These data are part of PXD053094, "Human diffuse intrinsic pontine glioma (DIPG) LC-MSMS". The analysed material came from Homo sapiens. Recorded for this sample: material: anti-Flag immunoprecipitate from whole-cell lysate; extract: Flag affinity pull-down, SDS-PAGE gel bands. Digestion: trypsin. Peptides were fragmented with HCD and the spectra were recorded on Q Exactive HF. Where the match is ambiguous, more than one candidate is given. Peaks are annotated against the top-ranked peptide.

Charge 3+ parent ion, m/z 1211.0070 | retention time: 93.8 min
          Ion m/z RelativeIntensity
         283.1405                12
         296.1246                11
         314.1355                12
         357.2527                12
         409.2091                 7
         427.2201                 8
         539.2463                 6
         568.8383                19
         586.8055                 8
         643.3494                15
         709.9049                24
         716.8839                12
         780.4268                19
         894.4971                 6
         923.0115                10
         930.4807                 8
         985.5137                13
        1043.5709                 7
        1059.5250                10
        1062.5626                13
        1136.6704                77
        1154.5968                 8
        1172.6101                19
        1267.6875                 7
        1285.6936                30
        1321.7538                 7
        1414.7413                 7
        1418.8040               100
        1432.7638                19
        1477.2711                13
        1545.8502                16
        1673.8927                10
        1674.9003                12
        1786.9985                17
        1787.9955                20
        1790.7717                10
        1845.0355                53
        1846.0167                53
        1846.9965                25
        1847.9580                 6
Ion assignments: 1418.8040 (y13), 1136.6704 (y10), 1845.0355 (y17), 1285.6936 (b11), 709.9049 (y13++), 1787.9955 (b15 iso1), 1172.6101 (b10), 568.8383 (y10++), 1432.7638 (b12), 1786.9985 (b15), 1545.8502 (b13), 643.3494 (b11++), 357.2527 (y3), 716.8839 (b12++), 314.1355 (PDT internal), 283.1405 (PGQ internal), 1674.9003 (b14 iso1), 296.1246 (PDT-H2O internal), 1673.8927 (b14), 923.0115 (y17++), 1059.5250 (b9), 427.2201 (LPDT internal), 930.4807 (b8), 586.8055 (b10++), 1154.5968 (b10-H2O), 1267.6875 (b11-H2O), 1321.7538 (y12), 1414.7413 (b12-H2O), 539.2463 (PPTQD internal)
First choice: ELSLTKEEELLFLQLPDTLPGQPPTQDIKPIK
Est. probability: 90%
Elemental formula: C166H272N38O52 | Bonds covered: 12 of 31 | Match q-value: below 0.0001 | Taxon: Homo sapiens | Measured neutral mass: 3629.999 Da